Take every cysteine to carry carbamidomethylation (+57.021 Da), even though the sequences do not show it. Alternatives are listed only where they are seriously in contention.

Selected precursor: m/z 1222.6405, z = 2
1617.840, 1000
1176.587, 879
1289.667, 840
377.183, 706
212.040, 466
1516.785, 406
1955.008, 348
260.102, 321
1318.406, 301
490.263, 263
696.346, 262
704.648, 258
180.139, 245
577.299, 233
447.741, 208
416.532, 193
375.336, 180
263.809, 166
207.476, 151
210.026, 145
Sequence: (+43.01)-SFVISHLTNILASTAAETQELR (confidence 0.40)
Neutral mass: 2443.266 Da
Fragment assignments: y15 1617.840, y11 1176.587, y12 1289.667, b3 377.183, y14 1516.785, y18 1955.008, b2-H2O 260.102, b4 490.263, b6-H2O 696.346, b5 577.299

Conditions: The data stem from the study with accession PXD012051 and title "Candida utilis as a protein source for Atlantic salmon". The biological material was derived from Salmo salar. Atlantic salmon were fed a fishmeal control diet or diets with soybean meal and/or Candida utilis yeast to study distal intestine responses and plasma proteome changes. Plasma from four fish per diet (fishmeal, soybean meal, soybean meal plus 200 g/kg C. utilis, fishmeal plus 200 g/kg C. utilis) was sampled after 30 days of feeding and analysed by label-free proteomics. Experimental condition: material: blood plasma. Enzyme used for proteolysis: trypsin. The instrument used was Q Exactive.